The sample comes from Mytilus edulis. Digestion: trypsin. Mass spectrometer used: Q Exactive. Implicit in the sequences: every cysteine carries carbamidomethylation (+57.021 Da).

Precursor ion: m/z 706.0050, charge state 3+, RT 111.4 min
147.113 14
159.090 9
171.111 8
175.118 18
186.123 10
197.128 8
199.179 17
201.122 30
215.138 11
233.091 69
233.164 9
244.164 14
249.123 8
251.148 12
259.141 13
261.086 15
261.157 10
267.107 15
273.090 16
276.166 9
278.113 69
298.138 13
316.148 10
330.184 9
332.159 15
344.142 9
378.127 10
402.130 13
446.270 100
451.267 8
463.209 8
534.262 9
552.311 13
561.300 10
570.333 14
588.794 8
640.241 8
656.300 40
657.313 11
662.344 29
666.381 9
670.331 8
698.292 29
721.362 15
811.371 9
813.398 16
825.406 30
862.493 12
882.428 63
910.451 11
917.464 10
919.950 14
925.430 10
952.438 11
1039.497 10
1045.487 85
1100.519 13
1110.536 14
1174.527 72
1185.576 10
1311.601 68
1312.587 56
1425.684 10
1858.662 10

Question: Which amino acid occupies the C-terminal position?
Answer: Residue: arginine (R).

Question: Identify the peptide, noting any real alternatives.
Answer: YNVDSLLHEYGYTDGITR [almost certain]

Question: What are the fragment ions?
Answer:
* 446.270 = y4
* 1045.487 = y9
* 1174.527 = y10
* 278.113 = b2
* 1311.601 = y11
* 882.428 = y8
* 656.300 = y11²⁺
* 201.122 = int. SL
* 825.406 = y7
* 662.344 = y6
* 175.118 = y1
* 261.086 = b2-NH3
* 267.107 = int. HE
* 919.950 = y16²⁺
* 298.138 = int. DSL-H2O
* 259.141 = y2-NH3
* 251.148 = int. LH
* 215.138 = int. IT
* 186.123 = y3-H2O²⁺
* 925.430 = b8-NH3
* 561.300 = y5
* 316.148 = int. DSL
* 276.166 = y2
* 451.267 = int. SLLH
* 197.128 = int. IT-H2O
* 171.111 = int. GI

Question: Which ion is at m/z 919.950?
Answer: m/z 919.950 corresponds to y16²⁺, i.e. the last 16 residues (VDSLLHEYGYTDGITR), charge 2+.

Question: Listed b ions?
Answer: b2.